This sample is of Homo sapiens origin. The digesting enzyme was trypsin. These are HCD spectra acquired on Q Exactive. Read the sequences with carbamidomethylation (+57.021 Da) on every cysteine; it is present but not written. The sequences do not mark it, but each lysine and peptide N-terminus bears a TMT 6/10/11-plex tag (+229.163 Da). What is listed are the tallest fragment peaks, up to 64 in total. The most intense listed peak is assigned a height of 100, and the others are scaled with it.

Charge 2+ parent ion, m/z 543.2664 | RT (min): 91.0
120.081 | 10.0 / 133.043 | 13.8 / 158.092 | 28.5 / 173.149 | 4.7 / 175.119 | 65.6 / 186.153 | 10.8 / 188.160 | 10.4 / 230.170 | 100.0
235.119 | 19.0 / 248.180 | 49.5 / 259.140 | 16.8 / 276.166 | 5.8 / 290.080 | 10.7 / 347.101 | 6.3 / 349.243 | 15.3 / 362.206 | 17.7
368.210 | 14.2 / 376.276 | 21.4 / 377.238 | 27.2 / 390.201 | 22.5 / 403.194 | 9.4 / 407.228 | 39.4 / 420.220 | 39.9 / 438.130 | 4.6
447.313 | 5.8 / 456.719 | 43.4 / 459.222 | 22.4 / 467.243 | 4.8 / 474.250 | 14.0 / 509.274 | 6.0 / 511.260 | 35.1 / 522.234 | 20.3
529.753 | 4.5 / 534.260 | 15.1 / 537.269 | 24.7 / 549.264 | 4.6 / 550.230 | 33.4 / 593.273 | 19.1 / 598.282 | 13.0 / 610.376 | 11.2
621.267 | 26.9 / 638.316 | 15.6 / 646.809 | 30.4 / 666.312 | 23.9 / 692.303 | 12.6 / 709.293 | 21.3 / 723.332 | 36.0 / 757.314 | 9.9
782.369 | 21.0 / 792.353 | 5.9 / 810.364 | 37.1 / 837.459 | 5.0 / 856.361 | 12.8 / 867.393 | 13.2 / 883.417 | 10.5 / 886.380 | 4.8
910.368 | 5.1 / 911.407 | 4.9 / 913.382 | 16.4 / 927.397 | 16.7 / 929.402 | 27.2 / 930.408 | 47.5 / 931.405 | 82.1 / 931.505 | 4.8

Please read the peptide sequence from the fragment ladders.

A neutral mass of 1084.518 Da follows from the precursor at m/z 543.2664 with charge 2+.

y series, C-terminal end first, starting from the mass of water plus a proton (19.018):
y1 175.119: +156.101 = R
y2 276.166: +101.047 = T
y4 420.220: +144.054 = possibly G + S (order not shown)
y5 549.264: +129.044 = E
y6 709.293: +160.029 = C(+57.02)
Final y -> MH+: 376.23 = F with the terminal +229.16

b-ion series, N-terminus onward, starting at 1.007 (a proton):
b1 377.238: +376.231 = F with the terminal +229.16
b2 537.269: +160.031 = C(+57.02)
b3 666.312: +129.043 = E
b4 723.332: +57.020 = G
b5 810.364: +87.032 = S
b6 911.407: +101.043 = T
Spacing between the final b ion and MH+ minus water: 156.11 = R

This spectrum was matched to FCEGSTR, which has a computed mass of 1084.517 Da.

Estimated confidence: confident
Fragment matches: 175.119 is y1, 276.166 is y2, 420.220 is y4, 549.264 is y5, 709.293 is y6, 377.238 is b1, 537.269 is b2, 666.312 is b3, 723.332 is b4, 810.364 is b5, 911.407 is b6, 158.092 is y1-NH3, 259.140 is y2-NH3, 403.194 is y4-NH3, 792.353 is b5-H2O, 349.243 is a1, 509.274 is a2, 638.316 is a3, 782.369 is a5, 883.417 is a6, 534.260 is precursor-H2O^2, 347.101 is internal CEG, 120.081 is F immonium, 133.043 is C(cam) immonium, 230.170 is intact tag